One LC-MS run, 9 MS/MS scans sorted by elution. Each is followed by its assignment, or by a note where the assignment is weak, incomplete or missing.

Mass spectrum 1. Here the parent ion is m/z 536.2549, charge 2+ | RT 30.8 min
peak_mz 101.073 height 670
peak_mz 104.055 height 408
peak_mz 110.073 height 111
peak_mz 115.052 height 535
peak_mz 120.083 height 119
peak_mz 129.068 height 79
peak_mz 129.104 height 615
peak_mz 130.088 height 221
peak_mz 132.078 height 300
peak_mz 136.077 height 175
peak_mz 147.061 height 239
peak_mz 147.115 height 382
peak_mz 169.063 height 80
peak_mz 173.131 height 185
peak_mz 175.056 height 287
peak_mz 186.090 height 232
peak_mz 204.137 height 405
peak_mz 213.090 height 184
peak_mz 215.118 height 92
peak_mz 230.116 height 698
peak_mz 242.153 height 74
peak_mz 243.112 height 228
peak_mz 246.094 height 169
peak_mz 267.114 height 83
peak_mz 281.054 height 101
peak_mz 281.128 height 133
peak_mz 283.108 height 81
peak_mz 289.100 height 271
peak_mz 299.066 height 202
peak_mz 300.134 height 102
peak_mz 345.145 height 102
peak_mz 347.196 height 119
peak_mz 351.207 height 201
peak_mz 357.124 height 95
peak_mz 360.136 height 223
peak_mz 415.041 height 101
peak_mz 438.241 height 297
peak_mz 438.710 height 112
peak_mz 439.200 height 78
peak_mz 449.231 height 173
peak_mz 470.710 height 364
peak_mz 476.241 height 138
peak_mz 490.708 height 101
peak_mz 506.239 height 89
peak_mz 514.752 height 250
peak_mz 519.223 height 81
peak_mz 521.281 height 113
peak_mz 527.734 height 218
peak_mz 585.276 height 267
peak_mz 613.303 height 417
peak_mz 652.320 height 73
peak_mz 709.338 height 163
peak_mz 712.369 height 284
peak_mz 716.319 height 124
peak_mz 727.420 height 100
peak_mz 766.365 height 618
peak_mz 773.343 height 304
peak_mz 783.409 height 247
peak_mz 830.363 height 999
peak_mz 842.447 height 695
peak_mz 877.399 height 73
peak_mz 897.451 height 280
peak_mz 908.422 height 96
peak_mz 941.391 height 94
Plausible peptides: unidentified

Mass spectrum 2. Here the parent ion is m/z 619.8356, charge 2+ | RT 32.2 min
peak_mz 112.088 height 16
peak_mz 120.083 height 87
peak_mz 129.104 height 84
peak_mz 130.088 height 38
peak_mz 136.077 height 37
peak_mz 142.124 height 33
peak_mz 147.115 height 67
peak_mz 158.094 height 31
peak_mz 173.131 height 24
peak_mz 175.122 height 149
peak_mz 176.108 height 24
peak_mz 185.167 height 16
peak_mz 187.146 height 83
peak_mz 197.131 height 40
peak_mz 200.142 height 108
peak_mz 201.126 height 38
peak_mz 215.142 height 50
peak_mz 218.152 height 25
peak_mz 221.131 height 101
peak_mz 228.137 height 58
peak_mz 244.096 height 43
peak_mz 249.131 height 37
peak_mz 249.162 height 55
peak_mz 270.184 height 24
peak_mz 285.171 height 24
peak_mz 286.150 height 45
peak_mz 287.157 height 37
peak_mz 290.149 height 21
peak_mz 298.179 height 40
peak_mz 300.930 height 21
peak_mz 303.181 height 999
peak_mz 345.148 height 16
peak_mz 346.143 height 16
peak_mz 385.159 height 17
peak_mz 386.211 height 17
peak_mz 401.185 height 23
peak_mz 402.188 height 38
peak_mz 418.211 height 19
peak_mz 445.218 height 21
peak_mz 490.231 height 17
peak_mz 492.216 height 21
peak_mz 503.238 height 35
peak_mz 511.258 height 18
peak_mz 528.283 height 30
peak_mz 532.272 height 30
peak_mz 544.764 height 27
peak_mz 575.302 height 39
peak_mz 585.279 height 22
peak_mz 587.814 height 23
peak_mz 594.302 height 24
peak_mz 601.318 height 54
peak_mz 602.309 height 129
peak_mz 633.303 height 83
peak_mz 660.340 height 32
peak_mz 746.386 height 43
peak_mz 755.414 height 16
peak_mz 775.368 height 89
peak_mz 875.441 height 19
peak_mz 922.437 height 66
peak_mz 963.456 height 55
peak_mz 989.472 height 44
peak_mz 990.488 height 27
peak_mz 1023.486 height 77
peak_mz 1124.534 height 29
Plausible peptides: no reliable match

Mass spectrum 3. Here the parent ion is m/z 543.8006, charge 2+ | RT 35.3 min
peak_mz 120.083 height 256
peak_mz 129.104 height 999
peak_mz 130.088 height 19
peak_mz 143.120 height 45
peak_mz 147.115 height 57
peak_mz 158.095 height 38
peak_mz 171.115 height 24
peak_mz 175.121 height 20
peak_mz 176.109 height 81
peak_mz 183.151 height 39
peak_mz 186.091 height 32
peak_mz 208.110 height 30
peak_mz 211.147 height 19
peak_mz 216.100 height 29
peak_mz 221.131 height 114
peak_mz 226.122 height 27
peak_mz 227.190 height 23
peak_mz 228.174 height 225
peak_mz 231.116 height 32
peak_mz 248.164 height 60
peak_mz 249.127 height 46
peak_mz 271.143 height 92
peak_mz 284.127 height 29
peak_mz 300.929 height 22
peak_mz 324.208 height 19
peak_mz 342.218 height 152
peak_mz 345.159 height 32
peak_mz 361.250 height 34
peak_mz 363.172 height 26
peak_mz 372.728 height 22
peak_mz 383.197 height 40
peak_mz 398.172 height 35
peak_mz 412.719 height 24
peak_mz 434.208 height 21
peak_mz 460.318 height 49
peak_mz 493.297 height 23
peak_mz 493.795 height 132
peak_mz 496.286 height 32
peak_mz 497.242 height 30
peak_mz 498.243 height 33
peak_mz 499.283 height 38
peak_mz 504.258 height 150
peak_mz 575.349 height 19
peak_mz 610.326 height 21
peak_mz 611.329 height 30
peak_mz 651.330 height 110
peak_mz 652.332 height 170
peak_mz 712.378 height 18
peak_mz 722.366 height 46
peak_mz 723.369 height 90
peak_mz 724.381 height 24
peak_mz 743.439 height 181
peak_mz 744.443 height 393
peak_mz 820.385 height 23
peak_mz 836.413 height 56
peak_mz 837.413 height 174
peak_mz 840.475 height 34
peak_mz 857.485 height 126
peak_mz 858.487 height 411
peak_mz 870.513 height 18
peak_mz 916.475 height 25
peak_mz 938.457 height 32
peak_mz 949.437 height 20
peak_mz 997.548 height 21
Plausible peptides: none found

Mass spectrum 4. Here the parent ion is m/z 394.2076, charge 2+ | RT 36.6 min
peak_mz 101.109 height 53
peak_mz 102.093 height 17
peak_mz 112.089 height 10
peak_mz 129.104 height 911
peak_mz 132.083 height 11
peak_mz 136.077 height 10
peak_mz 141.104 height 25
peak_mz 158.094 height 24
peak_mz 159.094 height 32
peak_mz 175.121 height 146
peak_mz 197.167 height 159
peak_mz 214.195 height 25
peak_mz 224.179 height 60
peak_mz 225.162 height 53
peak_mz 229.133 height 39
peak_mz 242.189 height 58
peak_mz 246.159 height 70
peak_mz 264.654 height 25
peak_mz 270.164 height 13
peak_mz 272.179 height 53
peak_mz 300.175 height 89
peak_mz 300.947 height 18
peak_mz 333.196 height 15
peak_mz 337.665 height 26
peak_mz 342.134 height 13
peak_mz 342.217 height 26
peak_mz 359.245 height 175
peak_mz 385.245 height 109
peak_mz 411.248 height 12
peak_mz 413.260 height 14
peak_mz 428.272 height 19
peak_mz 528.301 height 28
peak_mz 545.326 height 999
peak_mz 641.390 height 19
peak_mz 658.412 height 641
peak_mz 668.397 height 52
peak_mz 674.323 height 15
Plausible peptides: not identified

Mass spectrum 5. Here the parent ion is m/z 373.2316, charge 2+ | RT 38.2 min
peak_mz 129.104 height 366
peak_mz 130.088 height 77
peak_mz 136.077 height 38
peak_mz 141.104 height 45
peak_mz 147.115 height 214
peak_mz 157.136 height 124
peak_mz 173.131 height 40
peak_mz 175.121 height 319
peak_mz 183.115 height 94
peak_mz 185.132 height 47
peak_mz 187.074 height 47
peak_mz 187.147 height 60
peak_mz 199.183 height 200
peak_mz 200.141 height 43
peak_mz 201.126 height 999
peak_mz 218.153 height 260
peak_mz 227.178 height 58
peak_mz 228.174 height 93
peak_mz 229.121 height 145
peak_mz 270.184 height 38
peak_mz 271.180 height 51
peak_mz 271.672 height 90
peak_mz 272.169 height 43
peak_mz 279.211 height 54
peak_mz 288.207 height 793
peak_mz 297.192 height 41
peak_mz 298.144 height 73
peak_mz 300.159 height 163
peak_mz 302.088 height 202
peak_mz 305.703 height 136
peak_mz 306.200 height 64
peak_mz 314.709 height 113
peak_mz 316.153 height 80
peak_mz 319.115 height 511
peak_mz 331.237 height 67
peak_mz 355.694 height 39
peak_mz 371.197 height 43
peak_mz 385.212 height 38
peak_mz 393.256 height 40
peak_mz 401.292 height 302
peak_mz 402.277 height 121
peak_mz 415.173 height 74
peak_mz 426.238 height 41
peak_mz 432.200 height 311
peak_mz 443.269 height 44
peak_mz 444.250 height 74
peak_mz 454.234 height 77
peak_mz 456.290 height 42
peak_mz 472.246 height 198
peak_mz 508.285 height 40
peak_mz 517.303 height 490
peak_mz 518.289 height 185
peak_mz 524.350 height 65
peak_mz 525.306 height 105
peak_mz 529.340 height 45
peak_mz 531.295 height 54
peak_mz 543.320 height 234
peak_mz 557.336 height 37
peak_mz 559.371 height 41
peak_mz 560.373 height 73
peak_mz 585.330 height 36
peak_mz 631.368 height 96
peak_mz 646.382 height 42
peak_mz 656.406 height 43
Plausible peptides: {"VKIDSIA": "moderate"}
Marked peaks: 185.13 (y2-H2O), 228.17 (b2), 456.29 (b4), 518.29 (y5), 525.31 (b5-H2O), 543.32 (b5), 646.38 (y6), 656.41 (b6)

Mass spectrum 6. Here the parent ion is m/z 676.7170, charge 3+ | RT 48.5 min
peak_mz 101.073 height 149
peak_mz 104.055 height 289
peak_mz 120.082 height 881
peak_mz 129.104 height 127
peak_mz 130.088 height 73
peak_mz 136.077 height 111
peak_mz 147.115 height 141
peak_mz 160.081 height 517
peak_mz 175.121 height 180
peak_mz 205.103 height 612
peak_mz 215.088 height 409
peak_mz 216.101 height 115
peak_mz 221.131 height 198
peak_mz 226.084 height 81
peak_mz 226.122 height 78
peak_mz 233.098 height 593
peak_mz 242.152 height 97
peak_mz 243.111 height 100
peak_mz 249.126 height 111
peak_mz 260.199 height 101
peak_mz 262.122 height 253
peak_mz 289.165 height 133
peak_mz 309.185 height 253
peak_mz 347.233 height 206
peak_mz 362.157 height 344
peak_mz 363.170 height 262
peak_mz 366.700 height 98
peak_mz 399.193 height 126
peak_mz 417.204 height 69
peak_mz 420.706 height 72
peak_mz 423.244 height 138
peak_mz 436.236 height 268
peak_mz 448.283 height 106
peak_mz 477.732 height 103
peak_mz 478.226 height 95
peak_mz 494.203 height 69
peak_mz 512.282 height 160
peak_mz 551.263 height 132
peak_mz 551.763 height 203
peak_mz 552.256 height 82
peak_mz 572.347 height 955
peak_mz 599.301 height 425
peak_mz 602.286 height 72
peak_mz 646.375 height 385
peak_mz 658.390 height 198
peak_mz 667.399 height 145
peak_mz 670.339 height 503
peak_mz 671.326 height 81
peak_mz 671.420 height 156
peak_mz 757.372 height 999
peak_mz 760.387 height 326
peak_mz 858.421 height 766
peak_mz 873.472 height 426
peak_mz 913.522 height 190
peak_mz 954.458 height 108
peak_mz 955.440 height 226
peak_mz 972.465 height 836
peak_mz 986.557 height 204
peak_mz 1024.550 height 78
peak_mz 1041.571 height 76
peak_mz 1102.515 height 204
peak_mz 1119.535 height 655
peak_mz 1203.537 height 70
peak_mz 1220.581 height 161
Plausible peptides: not identified

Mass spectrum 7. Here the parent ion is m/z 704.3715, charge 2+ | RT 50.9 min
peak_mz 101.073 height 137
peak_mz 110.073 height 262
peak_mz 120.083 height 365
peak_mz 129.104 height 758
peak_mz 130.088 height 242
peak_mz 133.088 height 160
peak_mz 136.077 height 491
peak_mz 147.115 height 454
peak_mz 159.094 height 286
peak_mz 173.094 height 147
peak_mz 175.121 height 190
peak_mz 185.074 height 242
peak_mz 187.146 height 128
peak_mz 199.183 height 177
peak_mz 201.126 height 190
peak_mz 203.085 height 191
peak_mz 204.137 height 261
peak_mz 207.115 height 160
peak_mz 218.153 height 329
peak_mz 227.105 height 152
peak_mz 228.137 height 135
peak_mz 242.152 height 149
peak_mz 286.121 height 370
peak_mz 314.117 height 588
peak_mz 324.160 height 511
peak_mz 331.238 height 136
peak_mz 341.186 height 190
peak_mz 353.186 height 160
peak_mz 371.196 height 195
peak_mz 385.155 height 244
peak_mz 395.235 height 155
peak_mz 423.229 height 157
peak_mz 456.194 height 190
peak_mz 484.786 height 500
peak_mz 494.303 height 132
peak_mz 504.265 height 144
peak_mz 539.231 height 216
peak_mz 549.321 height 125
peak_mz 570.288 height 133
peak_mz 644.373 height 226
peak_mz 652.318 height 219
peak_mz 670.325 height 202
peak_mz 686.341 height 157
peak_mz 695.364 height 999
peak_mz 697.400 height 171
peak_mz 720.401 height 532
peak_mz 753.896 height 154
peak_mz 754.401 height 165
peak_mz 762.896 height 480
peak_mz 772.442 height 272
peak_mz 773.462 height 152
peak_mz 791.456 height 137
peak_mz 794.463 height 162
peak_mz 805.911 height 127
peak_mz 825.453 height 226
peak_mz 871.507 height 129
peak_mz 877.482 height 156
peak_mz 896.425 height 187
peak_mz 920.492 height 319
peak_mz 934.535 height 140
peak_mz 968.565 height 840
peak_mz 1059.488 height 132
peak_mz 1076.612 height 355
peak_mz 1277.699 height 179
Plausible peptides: unassigned

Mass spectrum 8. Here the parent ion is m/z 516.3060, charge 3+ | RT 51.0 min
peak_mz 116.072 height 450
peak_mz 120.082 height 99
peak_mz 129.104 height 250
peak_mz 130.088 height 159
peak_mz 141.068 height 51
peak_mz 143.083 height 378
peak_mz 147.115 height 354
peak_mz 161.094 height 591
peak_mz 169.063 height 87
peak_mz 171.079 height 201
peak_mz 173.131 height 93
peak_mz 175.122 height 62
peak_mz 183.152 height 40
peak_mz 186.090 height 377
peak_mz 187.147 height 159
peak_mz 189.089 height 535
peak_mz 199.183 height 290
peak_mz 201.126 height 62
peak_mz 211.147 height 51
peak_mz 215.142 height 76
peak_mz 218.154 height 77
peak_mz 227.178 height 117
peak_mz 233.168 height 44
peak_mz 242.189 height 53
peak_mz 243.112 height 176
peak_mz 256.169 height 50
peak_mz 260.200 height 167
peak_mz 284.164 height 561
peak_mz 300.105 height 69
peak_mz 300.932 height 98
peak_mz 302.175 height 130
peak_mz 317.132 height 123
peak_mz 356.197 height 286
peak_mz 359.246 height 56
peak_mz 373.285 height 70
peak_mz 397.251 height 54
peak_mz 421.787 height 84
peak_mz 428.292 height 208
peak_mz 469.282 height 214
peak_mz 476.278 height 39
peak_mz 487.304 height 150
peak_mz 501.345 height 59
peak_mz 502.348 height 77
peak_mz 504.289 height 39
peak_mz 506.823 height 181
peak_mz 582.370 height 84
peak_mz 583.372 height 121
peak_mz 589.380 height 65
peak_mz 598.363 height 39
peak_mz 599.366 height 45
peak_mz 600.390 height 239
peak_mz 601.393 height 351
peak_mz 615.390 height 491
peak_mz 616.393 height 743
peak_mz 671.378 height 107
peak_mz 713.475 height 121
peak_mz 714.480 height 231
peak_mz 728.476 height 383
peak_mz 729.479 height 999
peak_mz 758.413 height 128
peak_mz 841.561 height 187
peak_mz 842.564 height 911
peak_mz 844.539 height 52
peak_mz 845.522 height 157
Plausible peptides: {"LKLFSLSSNEPLAK": "strong"}
Marked peaks: 120.08 (Imm-F), 129.10 (y1-H2O), 130.09 (y1-NH3), 147.12 (y1), 201.13 (y2-NH3), 218.15 (y2), 242.19 (b2), 428.29 (y4), 502.35 (b4), 589.38 (b5), 671.38 (y6), 758.41 (y7)
Further peaks fit a co-eluting peptide: STLINQIIK (2+), giving 189.09 (b2), 260.20 (y2), 302.18 (b3), 373.29 (y3), 501.35 (y4), 615.39 (y5), 728.48 (y6), 841.56 (y7)

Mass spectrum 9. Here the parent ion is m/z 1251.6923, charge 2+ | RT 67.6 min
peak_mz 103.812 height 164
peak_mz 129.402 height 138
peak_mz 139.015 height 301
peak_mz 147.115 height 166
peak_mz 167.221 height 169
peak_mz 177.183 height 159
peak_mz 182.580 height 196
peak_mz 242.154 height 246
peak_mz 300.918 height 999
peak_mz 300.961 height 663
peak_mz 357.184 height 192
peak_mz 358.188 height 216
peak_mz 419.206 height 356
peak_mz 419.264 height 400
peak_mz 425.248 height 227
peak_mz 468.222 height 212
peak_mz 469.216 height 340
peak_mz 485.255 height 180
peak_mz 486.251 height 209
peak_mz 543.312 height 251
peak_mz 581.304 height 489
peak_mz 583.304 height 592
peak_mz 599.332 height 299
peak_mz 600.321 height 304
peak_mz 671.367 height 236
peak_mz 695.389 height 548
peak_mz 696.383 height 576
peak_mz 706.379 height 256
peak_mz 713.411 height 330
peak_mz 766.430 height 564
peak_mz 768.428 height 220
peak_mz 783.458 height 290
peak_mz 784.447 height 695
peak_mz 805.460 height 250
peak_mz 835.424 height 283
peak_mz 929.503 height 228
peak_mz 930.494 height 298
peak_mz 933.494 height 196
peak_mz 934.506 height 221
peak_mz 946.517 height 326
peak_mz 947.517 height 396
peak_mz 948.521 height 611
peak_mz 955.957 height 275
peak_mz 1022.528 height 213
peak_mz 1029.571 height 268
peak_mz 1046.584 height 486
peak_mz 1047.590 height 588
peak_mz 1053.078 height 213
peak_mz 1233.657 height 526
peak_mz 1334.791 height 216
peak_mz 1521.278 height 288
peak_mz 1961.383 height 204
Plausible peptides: none found

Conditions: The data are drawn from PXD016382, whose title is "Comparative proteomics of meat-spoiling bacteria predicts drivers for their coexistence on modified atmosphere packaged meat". Sample details: material: bacterial cells; medium: meat simulation medium; time: exponential growth phase. Digestion enzyme: trypsin. The peptide ions were fragmented by HCD; the mass spectrometer was Q Exactive HF-X.